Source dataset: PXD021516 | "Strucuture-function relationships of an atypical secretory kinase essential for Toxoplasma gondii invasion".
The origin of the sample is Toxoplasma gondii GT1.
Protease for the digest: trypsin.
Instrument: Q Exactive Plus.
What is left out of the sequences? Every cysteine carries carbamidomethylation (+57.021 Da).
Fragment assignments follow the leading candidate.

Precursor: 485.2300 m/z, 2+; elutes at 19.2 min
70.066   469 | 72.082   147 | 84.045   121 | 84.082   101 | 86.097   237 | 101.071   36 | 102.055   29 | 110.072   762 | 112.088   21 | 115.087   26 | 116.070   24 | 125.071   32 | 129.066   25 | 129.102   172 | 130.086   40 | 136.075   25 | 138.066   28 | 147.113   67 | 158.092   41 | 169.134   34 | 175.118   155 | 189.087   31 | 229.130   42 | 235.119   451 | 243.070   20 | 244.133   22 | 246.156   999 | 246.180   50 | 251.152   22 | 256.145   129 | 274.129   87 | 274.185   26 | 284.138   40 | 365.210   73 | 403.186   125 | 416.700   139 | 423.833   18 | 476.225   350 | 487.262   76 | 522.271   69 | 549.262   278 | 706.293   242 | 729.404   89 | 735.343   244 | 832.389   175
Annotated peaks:
246.156: y2
110.072: immonium H
70.066: immonium P
235.119: b2
476.225: precursor-H2O 2+
549.262: y5
735.343: y6
706.293: b6-H2O
832.389: y7
175.118: y1
416.700: y7 2+
256.145: int PW-CO
403.186: b3-H2O
229.130: y2-NH3
158.092: y1-NH3
284.138: int PW
189.087: int ST
112.088: immonium R-NH3
Likeliest peptide: HPWSTDAR
ID confidence: almost certain, 99%
Alternatives: nothing close
Modifications: none | Elemental formula: C42H60N14O13 | Precursor error: -1.0 ppm | Bond coverage: 5 of 7 | From protein: Uncharacterized protein (TGGT1_223040, A0A125YL08) | Residues: 75-82 | Organism: Toxoplasma gondii | Precursor neutral mass: 968.445 Da